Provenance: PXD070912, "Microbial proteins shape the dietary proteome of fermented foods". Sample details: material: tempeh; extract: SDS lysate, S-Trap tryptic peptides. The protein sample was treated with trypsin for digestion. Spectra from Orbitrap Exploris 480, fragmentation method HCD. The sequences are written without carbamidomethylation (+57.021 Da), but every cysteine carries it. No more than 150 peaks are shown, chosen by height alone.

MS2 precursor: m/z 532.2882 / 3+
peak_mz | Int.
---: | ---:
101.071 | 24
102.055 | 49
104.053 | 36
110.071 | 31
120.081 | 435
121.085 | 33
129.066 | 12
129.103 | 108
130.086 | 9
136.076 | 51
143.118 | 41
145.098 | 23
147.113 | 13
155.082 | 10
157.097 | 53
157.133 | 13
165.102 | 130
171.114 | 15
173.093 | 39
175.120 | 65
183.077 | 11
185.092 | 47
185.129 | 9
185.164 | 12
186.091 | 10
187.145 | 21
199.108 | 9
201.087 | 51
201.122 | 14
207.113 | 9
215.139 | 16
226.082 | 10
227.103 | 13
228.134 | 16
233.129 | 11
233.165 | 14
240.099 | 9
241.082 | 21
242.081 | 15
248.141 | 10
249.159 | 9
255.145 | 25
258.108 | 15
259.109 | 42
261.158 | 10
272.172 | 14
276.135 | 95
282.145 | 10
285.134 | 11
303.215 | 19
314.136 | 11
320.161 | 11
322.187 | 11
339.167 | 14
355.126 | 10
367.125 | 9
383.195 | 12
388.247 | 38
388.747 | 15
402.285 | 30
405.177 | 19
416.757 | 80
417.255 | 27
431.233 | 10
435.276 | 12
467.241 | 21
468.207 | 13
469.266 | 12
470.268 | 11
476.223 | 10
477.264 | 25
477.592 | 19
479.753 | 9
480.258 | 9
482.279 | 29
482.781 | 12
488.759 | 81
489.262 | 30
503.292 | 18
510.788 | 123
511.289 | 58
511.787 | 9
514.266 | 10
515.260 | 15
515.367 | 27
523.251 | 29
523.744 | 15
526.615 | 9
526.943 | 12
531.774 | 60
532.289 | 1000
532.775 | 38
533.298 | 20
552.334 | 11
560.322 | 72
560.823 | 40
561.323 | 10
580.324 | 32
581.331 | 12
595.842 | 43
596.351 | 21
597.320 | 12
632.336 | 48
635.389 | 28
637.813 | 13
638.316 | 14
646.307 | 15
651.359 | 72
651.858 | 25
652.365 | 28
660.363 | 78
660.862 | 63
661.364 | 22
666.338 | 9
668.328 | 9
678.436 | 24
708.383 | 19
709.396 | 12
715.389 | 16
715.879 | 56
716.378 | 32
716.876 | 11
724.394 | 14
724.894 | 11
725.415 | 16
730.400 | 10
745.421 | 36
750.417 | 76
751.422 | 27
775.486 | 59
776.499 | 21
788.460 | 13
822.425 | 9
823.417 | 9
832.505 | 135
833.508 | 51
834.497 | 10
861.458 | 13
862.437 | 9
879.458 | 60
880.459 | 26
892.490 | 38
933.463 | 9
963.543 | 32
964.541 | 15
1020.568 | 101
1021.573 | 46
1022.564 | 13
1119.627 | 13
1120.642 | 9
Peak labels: 175.12 (y1+ +R) | 303.22 (y2+ +K) | 402.29 (y3+ +V) | 515.37 (y4+ +L) | 678.44 (y5+ +Y) | 775.49 (y6+ +P) | 388.25 (y6++) | 832.51 (y7+ +G) | 416.76 (y7++) | 963.54 (y8+ +M) | 482.28 (y8++) | 1020.57 (y9+ +G) | 510.79 (y9++) | 1119.63 (y10+ +V) | 560.32 (y10++) | 595.84 (y11++ +A) | 660.36 (y12++ +E) | 724.39 (y13++ +Q) | 276.14 (b2+ +FQ) | 405.18 (b3+ +E) | 651.36 (y12-H2O++) | 715.39 (y13-H2O++) | 715.88 (y13-NH3++) | 259.11 (b2-NH3+) | 248.14 (a2+) | 526.62 (prec-NH3+++) | 532.29 (prec+++) | 129.10 (internal VG-CO) | 143.12 (internal AV-CO) | 155.08 (internal GP) | 157.10 (internal VG) | 171.11 (internal AV) | 173.09 (internal EA-CO) | 183.08 (internal EA-H2O) | 201.09 (internal EA) | 228.13 (internal AVG) | 240.10 (internal QE-H2O) | 258.11 (internal QE) | 431.23 (internal GPYL) | 101.07 (imm Q) | 102.06 (imm E) | 104.05 (imm M) | 120.08 (imm F) | 136.08 (imm Y) | 121.09 (imm F isotope) | 388.75 (y6++ isotope) | 417.26 (y7++ isotope) | 482.78 (y8++ isotope) | 511.29 (y9++ isotope) | 511.79 (y9++ 2nd isotope) | 560.82 (y10++ isotope) | 561.32 (y10++ 2nd isotope) | 651.86 (y12-H2O++ isotope) | 652.37 (y12-H2O++ 2nd isotope) | 660.86 (y12++ isotope) | 661.36 (y12++ 2nd isotope) | 716.38 (y13-NH3++ isotope) | 716.88 (y13-NH3++ 2nd isotope) | 724.89 (y13++ isotope) | 833.51 (y7+ isotope) | 964.54 (y8+ isotope) | 1021.57 (y9+ isotope)
Leading candidate: FQEAVGMGPYLVKR (confidence 0.99)
PTMs: none; Formula: C73H115N19O19S; Precursor mass error: +5.7 ppm; Bonds covered: 13 of 13; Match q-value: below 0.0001; Measured neutral mass: 1593.843 Da